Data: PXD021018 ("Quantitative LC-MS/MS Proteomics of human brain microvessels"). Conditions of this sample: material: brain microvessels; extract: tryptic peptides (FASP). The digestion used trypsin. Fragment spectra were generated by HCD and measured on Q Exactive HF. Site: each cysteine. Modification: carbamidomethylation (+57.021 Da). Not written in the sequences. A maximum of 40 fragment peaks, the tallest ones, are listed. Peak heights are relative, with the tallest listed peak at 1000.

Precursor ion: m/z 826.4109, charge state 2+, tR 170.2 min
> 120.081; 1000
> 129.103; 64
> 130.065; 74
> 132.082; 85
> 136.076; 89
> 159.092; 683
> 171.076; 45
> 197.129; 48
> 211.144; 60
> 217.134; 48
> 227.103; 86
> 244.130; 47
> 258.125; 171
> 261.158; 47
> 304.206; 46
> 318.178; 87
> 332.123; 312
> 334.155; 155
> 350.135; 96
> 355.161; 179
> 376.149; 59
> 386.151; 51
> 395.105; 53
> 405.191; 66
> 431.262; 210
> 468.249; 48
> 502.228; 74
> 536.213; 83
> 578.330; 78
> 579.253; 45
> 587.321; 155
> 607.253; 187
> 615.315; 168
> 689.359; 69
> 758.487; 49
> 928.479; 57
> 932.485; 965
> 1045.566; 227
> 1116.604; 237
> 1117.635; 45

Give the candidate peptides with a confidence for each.
DSFWALPEQFLGNK
Probability correct: 99%

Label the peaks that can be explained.
261.158 y2
318.178 y3
431.262 y4
578.330 y5
932.485 y8
1045.566 y9
1116.604 y10
350.135 b3
536.213 b4
607.253 b5
129.103 y1-H2O
244.130 y2-NH3
689.359 y6-NH3
332.123 b3-H2O
579.253 a5
211.144 internal LP
227.103 internal PE
258.125 internal WA
334.155 internal FW
355.161 internal PEQ
405.191 internal FWA
468.249 internal LPEQ
502.228 internal PEQF
615.315 internal PEQFL
120.081 imm(F)
159.092 imm(W)

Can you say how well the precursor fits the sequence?
Computed m/z 826.4094, giving +1.8 ppm error.

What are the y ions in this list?
y2, y3, y4, y5, y8, y9 and y10.

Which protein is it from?
Basement membrane-specific heparan sulfate proteoglycan core protein (HSPG2, P98160), residues 593 to 606.